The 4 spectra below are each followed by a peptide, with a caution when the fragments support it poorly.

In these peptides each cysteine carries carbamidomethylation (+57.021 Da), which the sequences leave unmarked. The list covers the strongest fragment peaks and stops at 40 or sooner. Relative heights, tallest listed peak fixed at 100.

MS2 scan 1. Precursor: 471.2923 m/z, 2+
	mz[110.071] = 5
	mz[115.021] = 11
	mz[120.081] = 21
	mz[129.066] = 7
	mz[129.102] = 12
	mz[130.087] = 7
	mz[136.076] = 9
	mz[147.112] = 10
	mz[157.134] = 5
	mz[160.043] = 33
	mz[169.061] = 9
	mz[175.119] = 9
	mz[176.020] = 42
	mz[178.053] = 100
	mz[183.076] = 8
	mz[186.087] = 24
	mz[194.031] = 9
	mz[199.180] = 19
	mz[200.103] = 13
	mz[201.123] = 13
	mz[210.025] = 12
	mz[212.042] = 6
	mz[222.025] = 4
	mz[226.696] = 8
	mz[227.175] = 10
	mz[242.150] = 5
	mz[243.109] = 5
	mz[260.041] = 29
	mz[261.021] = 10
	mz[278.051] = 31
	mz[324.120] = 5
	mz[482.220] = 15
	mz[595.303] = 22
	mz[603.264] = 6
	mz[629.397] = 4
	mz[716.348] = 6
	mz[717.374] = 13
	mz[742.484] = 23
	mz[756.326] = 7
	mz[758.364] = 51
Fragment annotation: 147.11 y1 | 629.40 y5 | 742.48 y6 | 200.10 b2 | 129.10 y1-18 | 130.09 y1-17 | 183.08 b2-17
Top hit: AQLQLLQK
Assignment confidence: 65%
Runners-up: anything else [35%]

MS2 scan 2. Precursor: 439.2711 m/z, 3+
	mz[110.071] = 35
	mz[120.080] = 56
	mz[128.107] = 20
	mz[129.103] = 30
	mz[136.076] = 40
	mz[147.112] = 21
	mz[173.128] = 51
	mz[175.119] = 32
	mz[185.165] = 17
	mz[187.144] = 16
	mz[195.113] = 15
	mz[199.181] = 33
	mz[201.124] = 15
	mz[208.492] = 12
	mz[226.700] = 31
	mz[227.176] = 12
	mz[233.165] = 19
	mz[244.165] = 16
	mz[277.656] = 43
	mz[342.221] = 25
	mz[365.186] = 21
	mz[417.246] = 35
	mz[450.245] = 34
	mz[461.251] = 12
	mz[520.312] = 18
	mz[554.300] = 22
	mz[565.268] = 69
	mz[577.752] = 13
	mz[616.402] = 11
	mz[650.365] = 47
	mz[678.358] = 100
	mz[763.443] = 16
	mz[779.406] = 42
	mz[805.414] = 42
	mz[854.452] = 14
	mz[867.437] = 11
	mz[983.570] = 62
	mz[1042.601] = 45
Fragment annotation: -
Top hit: no peptide assigned

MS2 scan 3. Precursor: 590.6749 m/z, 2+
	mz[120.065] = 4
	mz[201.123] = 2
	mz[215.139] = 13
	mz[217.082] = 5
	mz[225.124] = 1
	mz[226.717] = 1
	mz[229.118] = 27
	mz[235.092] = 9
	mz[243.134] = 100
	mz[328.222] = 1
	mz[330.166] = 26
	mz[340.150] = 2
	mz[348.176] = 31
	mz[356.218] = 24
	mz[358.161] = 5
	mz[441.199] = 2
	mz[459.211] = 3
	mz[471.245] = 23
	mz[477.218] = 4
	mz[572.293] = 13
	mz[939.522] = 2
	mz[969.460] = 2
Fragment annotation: -
Top hit: unassigned

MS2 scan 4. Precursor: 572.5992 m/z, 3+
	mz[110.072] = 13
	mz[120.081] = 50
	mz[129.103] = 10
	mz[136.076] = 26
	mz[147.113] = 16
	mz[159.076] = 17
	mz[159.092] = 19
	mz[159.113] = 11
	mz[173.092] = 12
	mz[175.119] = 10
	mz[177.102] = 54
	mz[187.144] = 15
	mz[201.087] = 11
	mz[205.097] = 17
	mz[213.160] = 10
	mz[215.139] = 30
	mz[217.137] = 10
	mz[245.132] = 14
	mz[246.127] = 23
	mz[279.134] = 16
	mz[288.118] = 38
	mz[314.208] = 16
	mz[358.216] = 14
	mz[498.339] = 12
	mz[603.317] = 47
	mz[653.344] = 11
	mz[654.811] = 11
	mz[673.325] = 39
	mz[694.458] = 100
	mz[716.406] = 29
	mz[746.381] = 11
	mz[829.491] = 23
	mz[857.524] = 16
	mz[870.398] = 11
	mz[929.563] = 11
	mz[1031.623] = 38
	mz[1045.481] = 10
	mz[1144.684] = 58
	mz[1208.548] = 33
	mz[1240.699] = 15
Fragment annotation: 147.11 y1 | 1045.48 y9 | 1208.55 y10 | 205.10 b2 | 129.10 y1-18 | 177.10 a2 | 110.07 H immonium | 120.08 F immonium | 136.08 Y immonium
Top hit: GFGFVYFQNHDAADK
Assignment confidence: 55%
Runners-up: anything else [45%]

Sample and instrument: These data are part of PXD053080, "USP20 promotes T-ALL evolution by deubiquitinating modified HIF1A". Sample source (organism): Homo sapiens. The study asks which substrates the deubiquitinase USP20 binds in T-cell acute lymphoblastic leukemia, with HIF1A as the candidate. Enzymatic digestion was performed using trypsin. MS/MS acquired on Orbitrap Exploris 480. Fragment peaks have been charge-reduced to 1+ wherever their charge could be determined.